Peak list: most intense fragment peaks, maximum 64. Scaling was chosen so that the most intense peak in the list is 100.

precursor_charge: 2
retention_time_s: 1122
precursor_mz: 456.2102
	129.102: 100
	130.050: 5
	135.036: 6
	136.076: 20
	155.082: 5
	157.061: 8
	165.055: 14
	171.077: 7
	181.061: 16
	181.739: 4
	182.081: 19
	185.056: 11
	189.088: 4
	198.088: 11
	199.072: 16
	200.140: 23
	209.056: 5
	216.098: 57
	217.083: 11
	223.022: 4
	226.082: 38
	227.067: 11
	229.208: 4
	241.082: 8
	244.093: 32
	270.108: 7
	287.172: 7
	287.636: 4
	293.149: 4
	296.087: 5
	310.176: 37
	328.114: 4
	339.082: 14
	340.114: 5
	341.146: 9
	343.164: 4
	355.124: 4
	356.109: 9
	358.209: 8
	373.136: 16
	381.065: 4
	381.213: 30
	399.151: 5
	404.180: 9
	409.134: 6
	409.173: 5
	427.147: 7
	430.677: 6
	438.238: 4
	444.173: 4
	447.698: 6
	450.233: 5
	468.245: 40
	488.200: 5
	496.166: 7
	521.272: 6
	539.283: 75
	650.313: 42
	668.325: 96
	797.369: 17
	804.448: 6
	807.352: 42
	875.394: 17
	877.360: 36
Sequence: NEEASAKY, 0.99
Molecular formula: C38H58N10O16 | Monoisotopic mass: 910.4032 Da | Matched intensity: 58%
Assignments: y1 = 182.081 | y2 = 310.176 | y3 = 381.213 | y4 = 468.245 | y5 = 539.283 | y6 = 668.325 | y7 = 797.369 | b2 = 244.093 | b3 = 373.136 | b4 = 444.173 | y2-NH3 = 293.149 | y4-H2O = 450.233 | y5-H2O = 521.272 | y6-H2O = 650.313 | b2-H2O = 226.082 | b2-NH3 = 227.067 | b3-H2O = 355.124 | b3-NH3 = 356.109 | b4-NH3 = 427.147 | a2 = 216.098 | parent-NH3^2 = 447.698 | internal AK = 200.140 | internal SAK = 287.172 | internal ASAK = 358.209 | immonium Y = 136.076

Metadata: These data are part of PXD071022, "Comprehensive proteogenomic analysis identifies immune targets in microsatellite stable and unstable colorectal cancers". Sample species: Homo sapiens. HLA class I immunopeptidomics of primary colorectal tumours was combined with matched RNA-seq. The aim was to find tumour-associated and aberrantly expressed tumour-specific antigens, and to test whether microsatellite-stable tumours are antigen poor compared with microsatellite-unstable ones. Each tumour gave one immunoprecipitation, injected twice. Sample details: material: primary tumor tissue (large intestine); clinical group: colorectal adenocarcinoma; extract: HLA class I peptides (W6/32 immunoprecipitation). No digest: the peptides were measured without adding a protease. The mass spectrometer was Orbitrap Ascend.